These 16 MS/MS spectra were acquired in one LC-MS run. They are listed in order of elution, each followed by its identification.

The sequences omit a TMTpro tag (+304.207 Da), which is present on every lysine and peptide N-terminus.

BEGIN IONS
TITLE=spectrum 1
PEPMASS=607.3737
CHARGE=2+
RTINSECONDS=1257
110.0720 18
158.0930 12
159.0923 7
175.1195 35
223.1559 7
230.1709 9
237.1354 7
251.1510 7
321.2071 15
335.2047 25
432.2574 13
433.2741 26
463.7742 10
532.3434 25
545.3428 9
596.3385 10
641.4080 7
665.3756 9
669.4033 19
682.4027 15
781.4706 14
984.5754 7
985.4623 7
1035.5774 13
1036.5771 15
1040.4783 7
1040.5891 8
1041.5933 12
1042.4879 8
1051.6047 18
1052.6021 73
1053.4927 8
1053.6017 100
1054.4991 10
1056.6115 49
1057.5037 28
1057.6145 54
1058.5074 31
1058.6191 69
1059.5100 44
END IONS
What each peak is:
175.12,y1 +R
432.26,y4 +SGI
545.34,y5 +I
682.40,y6 +H
781.47,y7 +V
433.27,b1 +Q
532.34,b2 +V
669.40,b3 +H
463.77,b6^2+ +ISG
158.09,y1-NH3
665.38,y6-NH3
641.41,a3
110.07,imm H
Proposed sequence: QVHISGIR (prob. 99%)
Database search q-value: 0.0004 | Stretches of unproven order: S5-G6

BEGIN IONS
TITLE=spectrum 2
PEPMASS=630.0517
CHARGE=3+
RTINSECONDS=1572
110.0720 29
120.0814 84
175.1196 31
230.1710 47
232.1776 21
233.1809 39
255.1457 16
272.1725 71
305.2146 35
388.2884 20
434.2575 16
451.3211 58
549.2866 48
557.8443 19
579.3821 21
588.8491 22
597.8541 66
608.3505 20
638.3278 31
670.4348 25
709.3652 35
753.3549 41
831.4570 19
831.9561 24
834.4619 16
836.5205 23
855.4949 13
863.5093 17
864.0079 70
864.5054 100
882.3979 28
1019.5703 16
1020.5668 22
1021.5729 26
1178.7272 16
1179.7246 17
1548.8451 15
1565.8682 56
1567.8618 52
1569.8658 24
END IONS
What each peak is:
451.32,y1 +K
579.38,y2 +Q
836.52,y5 +GSL
670.43,y7^2+ +AK
434.26,b1 +E
549.29,b2 +D
305.21,cleaved tag
Proposed sequence: EDAKGSLQK (prob. 90%)
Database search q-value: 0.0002 | Stretches of unproven order: A3-K4, G5-L7

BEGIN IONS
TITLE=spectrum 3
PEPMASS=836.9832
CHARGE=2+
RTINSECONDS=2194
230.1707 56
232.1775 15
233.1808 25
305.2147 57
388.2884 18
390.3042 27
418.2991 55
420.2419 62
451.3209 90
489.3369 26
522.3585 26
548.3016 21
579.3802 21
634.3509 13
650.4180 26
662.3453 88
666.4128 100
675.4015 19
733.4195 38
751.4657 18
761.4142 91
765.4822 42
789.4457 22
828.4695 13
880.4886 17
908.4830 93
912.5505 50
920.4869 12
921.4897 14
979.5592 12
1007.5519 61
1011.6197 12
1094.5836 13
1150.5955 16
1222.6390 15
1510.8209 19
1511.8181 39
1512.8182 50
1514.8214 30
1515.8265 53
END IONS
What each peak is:
451.32,y1 +K
579.38,y2 +Q
666.41,y3 +S
765.48,y4 +V
912.55,y5 +F
1011.62,y6 +V
420.24,b1 +D
548.30,b2 +Q
662.35,b3 +N
761.41,b4 +V
908.48,b5 +F
1007.55,b6 +V
1094.58,b7 +S
1222.64,b8 +Q
634.35,a3
733.42,a4
880.49,a5
979.56,a6
828.47,prec-NH3^2+
305.21,cleaved tag
Proposed sequence: DQNVFVSQK (prob. 99%)
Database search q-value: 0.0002 | Stretches of unproven order: none

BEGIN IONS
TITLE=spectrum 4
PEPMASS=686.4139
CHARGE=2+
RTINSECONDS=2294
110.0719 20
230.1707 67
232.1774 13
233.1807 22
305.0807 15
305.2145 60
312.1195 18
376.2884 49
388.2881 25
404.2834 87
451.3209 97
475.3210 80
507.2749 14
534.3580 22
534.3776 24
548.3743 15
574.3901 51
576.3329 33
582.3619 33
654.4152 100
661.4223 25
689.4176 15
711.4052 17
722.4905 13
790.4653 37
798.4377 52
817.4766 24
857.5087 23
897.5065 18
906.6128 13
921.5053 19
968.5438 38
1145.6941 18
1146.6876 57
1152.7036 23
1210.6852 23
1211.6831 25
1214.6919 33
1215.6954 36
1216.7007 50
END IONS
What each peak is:
451.32,y1 +K
582.36,y2 +M
711.41,y3 +E
798.44,y4 +S
897.51,y5 +V
968.54,y6 +A
404.28,b1 +V
475.32,b2 +A
574.39,b3 +V
661.42,b4 +S
790.47,b5 +E
921.51,b6 +M
376.29,a1
305.21,cleaved tag
Proposed sequence: VAVSEMK (prob. 99%)
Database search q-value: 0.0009 | Stretches of unproven order: none

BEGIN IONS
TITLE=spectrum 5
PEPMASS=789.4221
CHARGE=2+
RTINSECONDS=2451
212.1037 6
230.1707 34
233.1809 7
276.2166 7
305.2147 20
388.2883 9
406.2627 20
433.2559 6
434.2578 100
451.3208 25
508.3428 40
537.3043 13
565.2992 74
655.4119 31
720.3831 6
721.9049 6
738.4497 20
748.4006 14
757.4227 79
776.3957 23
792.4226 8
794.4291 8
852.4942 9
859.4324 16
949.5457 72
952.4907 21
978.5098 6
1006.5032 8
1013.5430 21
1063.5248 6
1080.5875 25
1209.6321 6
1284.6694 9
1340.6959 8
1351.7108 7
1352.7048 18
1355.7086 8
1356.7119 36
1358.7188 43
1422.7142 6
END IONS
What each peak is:
451.32,y1 +K
508.34,y2 +G
655.41,y3 +F
1013.54,y6 +PNM[+15.9949]
434.26,b1 +E
565.30,b2 +M
776.40,b4 +PN
738.45,y4-CH4SO
852.49,y5-CH4SO
949.55,y6-CH4SO
1080.59,y7-CH4SO
859.43,b5-CH4SO
1006.50,b6-CH4SO
1063.52,b7-CH4SO
406.26,a1
537.30,a2
748.40,a4
757.42,prec-CH4SO^2+
305.21,cleaved tag
Proposed sequence: EMPNM[+15.9949]FGK (prob. 99%)
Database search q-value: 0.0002 | Stretches of unproven order: P3-N4

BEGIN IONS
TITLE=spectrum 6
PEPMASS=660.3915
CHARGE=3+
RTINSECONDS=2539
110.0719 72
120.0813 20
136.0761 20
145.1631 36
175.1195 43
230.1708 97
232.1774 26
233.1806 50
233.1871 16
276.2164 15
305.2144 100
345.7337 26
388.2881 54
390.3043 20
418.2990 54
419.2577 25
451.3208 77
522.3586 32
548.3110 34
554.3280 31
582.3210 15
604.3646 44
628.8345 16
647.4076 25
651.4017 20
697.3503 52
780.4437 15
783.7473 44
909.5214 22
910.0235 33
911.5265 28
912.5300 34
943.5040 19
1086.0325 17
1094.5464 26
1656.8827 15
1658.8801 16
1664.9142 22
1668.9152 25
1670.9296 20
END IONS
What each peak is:
451.32,y1 +K
522.36,y2 +A
651.40,y3 +E
780.44,y4 +E
943.50,y5 +Y
418.30,b1 +L
604.36,b3 +AD
390.30,a1
136.08,imm Y
305.21,cleaved tag
Proposed sequence: LADKYEEAK (prob. 90%)
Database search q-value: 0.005 | Stretches of unproven order: A2-D3

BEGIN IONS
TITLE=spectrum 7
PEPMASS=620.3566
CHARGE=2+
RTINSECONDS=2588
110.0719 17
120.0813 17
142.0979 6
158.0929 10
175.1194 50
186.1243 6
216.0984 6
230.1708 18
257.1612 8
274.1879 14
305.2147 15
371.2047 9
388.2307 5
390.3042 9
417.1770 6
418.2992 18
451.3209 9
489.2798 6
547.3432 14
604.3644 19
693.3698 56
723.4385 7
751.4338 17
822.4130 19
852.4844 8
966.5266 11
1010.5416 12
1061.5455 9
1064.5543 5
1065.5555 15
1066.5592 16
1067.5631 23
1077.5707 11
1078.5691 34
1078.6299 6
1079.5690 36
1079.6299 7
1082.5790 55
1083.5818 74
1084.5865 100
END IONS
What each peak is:
175.12,y1 +R
274.19,y2 +V
388.23,y3 +N
489.28,y4 +T
693.37,y6 +GF
822.41,y7 +E
418.30,b1 +I
547.34,b2 +E
604.36,b3 +G
751.43,b4 +F
852.48,b5 +T
966.53,b6 +N
158.09,y1-NH3
257.16,y2-NH3
371.20,y3-NH3
390.30,a1
723.44,a4
120.08,imm F
305.21,cleaved tag
Proposed sequence: IEGFTNVR (prob. 99%)
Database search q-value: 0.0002 | Stretches of unproven order: none

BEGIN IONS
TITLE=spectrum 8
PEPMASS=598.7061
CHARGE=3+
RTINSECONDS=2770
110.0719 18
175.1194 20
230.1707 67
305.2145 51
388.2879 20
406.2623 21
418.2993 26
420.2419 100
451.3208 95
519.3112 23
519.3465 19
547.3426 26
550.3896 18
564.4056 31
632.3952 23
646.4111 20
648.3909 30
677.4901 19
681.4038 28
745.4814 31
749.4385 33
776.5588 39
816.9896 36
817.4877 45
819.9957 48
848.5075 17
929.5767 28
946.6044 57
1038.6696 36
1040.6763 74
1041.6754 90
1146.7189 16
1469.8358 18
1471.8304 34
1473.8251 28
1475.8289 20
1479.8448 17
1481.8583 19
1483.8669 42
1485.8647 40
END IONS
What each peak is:
451.32,y1 +K
946.60,y5
1146.72,y7 +TV
406.26,b1 +T
519.35,b2 +L
648.39,b3 +E
749.44,b4 +T
848.51,b5 +V
929.58,y5-NH3
305.21,cleaved tag
Proposed sequence: TLETVPLERK (prob. 99%)
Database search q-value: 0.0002 | Stretches of unproven order: P6-R9

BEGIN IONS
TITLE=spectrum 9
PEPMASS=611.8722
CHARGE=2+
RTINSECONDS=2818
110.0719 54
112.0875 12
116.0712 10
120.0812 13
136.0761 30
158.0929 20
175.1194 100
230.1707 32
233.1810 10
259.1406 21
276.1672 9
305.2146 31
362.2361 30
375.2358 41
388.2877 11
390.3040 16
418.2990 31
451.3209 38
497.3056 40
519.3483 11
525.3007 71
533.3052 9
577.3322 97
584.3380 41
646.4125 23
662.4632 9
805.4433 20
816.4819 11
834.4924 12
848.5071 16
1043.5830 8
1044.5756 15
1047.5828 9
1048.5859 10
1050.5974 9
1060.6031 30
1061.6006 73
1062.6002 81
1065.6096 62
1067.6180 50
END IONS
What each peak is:
175.12,y1 +R
276.17,y2 +T
577.33,y5 +TSL
805.44,y7 +ID
418.30,b1 +I
646.41,b3 +ID
834.49,b5 +TS
158.09,y1-NH3
259.14,y2-NH3
816.48,b5-H2O
390.30,a1
112.09,imm R-NH3
305.21,cleaved tag
Proposed sequence: IIDTSLTR (prob. 90%)
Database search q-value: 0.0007 | Stretches of unproven order: I2-D3, T4-S5

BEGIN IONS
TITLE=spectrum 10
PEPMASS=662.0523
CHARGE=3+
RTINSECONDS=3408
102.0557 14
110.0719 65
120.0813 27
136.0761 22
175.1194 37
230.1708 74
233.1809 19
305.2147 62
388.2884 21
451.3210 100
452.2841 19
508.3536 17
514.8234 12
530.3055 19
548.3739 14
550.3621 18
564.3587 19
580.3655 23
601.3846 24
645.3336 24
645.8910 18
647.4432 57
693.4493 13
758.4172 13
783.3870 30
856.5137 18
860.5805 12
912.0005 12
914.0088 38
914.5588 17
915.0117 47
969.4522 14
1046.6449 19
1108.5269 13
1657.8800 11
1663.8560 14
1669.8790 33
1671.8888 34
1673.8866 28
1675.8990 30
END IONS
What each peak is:
451.32,y1 +K
647.44,y3 +PV
508.35,y6^2+ +RVL
601.38,y8^2+ +AD
452.28,b1 +F
783.39,b4 +SED
969.45,b6 +AD
1108.53,b7-NH3
758.42,b11-H2O^2+
102.06,imm E
120.08,imm F
305.21,cleaved tag
Proposed sequence: FSEDADRVLPVK (prob. 90%)
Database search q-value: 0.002 | Stretches of unproven order: S2-D4, A5-D6, R7-L9, P10-V11

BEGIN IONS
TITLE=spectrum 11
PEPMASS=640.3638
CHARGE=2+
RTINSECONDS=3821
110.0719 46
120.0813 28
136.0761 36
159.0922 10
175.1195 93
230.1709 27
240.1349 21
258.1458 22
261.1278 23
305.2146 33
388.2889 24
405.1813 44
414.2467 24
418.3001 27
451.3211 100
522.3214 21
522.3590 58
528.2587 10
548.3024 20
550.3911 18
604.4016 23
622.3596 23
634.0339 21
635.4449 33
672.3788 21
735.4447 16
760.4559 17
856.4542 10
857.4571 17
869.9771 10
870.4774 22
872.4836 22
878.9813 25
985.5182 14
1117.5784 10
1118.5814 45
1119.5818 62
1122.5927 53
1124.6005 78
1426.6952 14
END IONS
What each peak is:
175.12,y1 +R
418.30,b1 +L
604.40,b3 +VS
735.44,b4 +M
528.26,y4-NH3
159.09,imm W
305.21,cleaved tag
Proposed sequence: LVSMPSWR (prob. 90%)
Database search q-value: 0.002 | Stretches of unproven order: V2-S3, P5-W7

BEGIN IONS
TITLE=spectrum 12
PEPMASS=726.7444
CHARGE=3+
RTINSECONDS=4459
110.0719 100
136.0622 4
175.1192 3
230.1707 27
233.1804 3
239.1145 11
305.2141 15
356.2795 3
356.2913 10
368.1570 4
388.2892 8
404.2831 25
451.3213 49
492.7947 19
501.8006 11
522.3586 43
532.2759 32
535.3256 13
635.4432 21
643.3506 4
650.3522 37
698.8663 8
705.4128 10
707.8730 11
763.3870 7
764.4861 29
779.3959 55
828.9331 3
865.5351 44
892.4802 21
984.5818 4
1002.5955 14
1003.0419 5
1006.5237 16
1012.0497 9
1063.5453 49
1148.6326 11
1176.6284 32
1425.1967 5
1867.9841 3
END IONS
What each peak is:
451.32,y1 +K
522.36,y2 +A
635.44,y3 +L
764.49,y4 +E
865.54,y5 +T
1002.60,y6 +H
501.80,y6^2+
404.28,b1 +V
535.33,b2 +M
650.35,b3 +D
779.40,b4 +E
892.48,b5 +L
1006.52,b6 +N
1063.55,b7 +G
1176.63,b8 +L
707.87,b10^2+ +HT
828.93,b12^2+ +EL
984.58,y6-H2O
492.79,y6-H2O^2+
698.87,b10-H2O^2+
763.39,b11-H2O^2+
1148.63,a8
239.11,internal-HT
368.16,internal-HTE
110.07,imm H
305.21,cleaved tag
Proposed sequence: VMDELNGLHTELAK (prob. 99%)
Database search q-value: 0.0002 | Stretches of unproven order: none

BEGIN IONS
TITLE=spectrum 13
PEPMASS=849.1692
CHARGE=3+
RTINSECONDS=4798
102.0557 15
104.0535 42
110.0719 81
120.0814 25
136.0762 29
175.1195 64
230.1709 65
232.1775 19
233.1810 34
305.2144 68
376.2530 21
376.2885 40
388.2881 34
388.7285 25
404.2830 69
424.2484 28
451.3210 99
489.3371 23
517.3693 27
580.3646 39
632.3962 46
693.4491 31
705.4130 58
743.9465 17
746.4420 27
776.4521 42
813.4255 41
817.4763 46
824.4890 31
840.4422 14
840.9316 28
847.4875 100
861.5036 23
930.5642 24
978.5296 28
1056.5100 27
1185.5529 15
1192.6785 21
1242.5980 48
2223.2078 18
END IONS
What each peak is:
451.32,y1 +K
580.36,y2 +E
693.45,y3 +I
824.49,y4 +M
743.95,y7^2+ +TEK
404.28,b1 +V
517.37,b2 +L
632.40,b3 +D
746.44,b4 +N
817.48,b5 +A
930.56,b6 +I
861.50,b10^2+
376.29,a1
102.06,imm E
104.05,imm M
305.21,cleaved tag
Proposed sequence: VLDNAIETEKMIEK (prob. 99%)
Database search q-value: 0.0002 | Stretches of unproven order: T8-K10

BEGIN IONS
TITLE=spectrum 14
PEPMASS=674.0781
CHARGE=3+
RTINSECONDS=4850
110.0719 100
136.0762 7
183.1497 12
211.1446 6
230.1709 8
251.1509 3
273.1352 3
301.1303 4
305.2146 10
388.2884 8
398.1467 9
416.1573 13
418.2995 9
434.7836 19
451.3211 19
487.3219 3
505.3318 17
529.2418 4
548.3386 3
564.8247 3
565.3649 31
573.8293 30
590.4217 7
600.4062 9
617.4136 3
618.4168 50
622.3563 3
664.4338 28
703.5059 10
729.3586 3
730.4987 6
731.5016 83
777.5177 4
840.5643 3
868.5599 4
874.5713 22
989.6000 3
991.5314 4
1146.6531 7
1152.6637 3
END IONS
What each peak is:
451.32,y1 +K
565.36,y2 +N
664.43,y3 +V
777.52,y4 +I
874.57,y5 +P
989.60,y6 +D
1152.66,y7 +Y
418.30,b1 +L
505.33,b2 +S
618.42,b3 +L
731.50,b4 +L
868.56,b5 +H
434.78,b5^2+
1146.65,b7 +YD
573.83,b7^2+
622.36,b8^2+ +P
548.34,y2-NH3
487.32,b2-H2O
600.41,b3-H2O
564.82,b7-H2O^2+
590.42,a3
703.51,a4
840.56,a5
183.15,internal-PI-CO
211.14,internal-PI
251.15,internal-LH
273.14,internal-HY-CO
301.13,internal-HY
416.16,internal-HYD
529.24,internal-LHYD
110.07,imm H
136.08,imm Y
305.21,cleaved tag
Proposed sequence: LSLLHYDPIVNK (prob. 99%)
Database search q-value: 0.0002 | Stretches of unproven order: none

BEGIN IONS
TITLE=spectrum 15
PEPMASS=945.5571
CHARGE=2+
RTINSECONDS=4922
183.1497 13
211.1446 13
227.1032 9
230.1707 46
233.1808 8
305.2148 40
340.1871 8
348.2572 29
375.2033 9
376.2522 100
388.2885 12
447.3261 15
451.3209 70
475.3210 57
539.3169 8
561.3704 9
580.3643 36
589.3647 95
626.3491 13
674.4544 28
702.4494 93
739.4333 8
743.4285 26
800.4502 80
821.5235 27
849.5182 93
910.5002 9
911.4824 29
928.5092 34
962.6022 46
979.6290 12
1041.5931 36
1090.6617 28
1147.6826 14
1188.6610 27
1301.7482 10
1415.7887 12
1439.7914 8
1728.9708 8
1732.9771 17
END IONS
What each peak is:
451.32,y1 +K
580.36,y2 +E
743.43,y3 +Y
800.45,y4 +G
928.51,y5 +Q
1041.59,y6 +L
1188.66,y7 +F
1301.75,y8 +L
1415.79,y9 +N
376.25,b1 +A
475.32,b2 +V
589.36,b3 +N
702.45,b4 +L
849.52,b5 +F
962.60,b6 +L
1090.66,b7 +Q
1147.68,b8 +G
1439.79,b10 +YE
910.50,y5-H2O
911.48,y5-NH3
348.26,a1
447.33,a2
561.37,a3
674.45,a4
821.52,a5
375.20,internal-NLF
305.21,cleaved tag
Proposed sequence: AVNLFLQGYEK (prob. 99%)
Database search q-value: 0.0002 | Stretches of unproven order: none

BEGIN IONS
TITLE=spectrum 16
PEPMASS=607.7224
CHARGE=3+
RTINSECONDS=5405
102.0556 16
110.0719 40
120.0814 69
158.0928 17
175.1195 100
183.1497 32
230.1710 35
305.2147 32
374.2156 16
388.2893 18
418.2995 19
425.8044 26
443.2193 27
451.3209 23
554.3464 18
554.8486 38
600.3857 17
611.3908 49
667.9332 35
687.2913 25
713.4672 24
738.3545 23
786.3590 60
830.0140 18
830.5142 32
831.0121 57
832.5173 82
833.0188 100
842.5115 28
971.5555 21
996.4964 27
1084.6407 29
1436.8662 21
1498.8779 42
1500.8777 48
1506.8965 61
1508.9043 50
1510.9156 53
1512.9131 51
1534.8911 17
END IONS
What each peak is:
175.12,y1 +R
374.22,y4 +GAA
600.39,y6 +LL
713.47,y7 +L
842.51,y8 +E
971.56,y9 +E
1084.64,y10 +L
425.80,b2^2+ +KL
554.85,b4^2+ +EE
611.39,b5^2+ +L
667.93,b6^2+ +L
158.09,y1-NH3
102.06,imm E
305.21,cleaved tag
Proposed sequence: KLEELLLGAAR (prob. 99%)
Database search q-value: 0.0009 | Stretches of unproven order: G8-A10

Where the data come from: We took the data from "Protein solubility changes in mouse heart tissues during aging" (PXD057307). Sample from Mus musculus. Experimental condition: material: heart tissue; fraction: 40. Proteolysis: trypsin. The mass spectrometer used was Q Exactive HF, with HCD as the fragmentation method.